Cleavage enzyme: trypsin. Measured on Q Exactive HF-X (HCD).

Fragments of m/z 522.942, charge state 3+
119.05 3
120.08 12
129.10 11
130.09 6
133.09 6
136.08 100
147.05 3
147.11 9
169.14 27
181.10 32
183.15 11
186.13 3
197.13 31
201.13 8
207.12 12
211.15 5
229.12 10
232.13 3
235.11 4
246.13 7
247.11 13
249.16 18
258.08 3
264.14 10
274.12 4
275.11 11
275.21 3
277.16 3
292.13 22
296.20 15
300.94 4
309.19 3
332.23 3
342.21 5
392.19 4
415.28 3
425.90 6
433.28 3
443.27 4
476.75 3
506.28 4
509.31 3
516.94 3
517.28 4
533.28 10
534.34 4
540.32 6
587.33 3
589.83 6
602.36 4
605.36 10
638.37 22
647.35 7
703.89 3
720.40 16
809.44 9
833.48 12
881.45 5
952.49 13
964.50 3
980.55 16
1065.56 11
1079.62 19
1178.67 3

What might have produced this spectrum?
1. QYPLTGTEHFFVK (firm, 99%)

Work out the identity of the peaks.
120.08: F immonium
129.10: y1-H2O
130.09: y1-NH3
136.08: Y immonium
147.11: y1
197.13: y3++
264.14: a2
274.12: b2-H2O
275.11: b2-NH3
292.13: b2
425.90: y11+++
516.94: prec-H2O+++
517.28: prec-H2O+++ M+1
533.28: y9++
540.32: y4
964.50: y8
1065.56: y9
Likely co-fragmented peptide: YQPVVFLDATTGKK, 3+, precursor 522.96. Ions: y2 275.21, y3 332.23, y4 433.28, b5 587.33, y7 720.40, y8 833.48, y9 980.55, y10 1079.62